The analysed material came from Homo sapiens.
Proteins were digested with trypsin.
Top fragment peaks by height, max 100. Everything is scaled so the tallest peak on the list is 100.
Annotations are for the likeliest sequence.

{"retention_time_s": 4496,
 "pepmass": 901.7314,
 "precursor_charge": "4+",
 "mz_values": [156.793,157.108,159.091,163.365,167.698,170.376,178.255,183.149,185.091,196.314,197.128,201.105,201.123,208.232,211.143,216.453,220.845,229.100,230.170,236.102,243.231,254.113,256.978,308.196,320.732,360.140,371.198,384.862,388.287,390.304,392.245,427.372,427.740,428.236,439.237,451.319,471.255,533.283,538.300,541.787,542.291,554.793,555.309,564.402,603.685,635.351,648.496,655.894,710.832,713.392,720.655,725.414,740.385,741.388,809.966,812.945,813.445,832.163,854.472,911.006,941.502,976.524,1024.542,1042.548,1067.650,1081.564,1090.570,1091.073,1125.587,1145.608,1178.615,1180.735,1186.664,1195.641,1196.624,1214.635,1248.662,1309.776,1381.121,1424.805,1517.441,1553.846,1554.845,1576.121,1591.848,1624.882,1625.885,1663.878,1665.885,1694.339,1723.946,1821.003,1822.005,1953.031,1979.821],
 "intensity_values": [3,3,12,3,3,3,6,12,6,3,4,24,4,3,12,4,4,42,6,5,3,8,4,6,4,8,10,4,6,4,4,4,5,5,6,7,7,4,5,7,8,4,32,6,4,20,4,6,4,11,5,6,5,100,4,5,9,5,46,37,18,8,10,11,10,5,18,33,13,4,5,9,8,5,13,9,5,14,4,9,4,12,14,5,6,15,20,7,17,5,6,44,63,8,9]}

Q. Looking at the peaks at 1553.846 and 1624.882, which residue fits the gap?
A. They sit 71.036 apart, and that matches alanine (A) (residue mass 71.037).

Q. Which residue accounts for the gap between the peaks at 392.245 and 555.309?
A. The match is tyrosine (Y): gap 163.064, residue mass 163.063.

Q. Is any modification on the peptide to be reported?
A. Yes: a TMTpro tag on the N-terminus and a TMTpro tag on K21.

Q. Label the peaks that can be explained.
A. y4 at 538.300 | y5 at 635.351 | y6 at 1067.650 | y7 at 1180.735 | y8 at 1309.776 | y9 at 1424.805 | y10 at 1553.846 | y11 at 1624.882 | y11 2+ at 812.945 | y12 at 1723.946 | y13 at 1821.003 | y13 2+ at 911.006 | y14 2+ at 976.524 | y16 2+ at 1090.570 | y18 2+ at 1195.641 | b1 at 392.245 | b2 at 555.309 | b3 at 741.388 | b4 at 854.472 | b5 at 941.502 | b6 at 1042.548 | b8 at 1214.635 | y1-H2O at 157.108 | y16-H2O 2+ at 1081.564 | b6-H2O at 1024.542 | b7-H2O at 1125.587 | b8-H2O at 1196.624 | a3 at 713.392 | PL-CO internal at 183.149 | PV internal at 197.128 | PM-CO internal at 201.105 | LS internal at 201.123 | PL internal at 211.143 | PM internal at 229.100 | PLP internal at 308.196 | PMM internal at 360.140 | PLPM internal at 439.237 | imm(W) at 159.091 | y11 2+ iso1 at 813.445 | y16 2+ iso1 at 1091.073 | y10 iso1 at 1554.845 | y11 iso1 at 1625.885 | y13 iso1 at 1822.005

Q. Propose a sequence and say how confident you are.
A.
* (tmtpro)-SYWLSTTAPLPMMPVAEDEIK(tmtpro)PYISR 99%

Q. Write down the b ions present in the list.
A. b1, b2, b3, b4, b5, b6 and b8.

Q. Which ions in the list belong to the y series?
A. y4, y5, y6, y7, y8, y9, y10, y11, y12, y13, y14, y16 and y18.

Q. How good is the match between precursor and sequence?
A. Theoretical m/z = 901.7326, thus error = -1.4 ppm.

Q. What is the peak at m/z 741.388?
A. It is b3 at m/z 741.388: the first 3 residues (SYW), charge 1+.